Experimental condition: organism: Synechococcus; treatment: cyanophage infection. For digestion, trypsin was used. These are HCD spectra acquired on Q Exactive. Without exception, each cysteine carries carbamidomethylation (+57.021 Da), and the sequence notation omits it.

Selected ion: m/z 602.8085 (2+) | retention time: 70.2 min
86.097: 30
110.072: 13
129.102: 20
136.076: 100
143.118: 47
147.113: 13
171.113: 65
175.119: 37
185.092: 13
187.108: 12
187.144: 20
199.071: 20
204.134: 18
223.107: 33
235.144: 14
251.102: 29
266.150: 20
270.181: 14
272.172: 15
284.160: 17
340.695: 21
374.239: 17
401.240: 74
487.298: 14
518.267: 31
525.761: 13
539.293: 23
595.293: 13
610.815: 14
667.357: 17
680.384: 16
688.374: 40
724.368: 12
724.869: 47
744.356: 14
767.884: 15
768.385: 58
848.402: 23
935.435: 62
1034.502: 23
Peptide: AVVSCGITNQR (confidence 99%)
Modifications: only the fixed ones; Molecular formula: C48H85N17O17S; Theoretical neutral mass: 1203.6030 Da; Matched intensity: 34%; Bonds covered: 6 of 10; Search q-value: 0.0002; Observed mass: 1203.602 Da; Order not fixed by the main ion series: A1-V2, G6-I7, T8-Q10
Peak assignments:
immonium L/I	86.097
a2	143.118
b2	171.113
y1	175.119
b3	270.181
y4	518.267
y6	688.374
y7	848.402
y8	935.435
y9	1034.502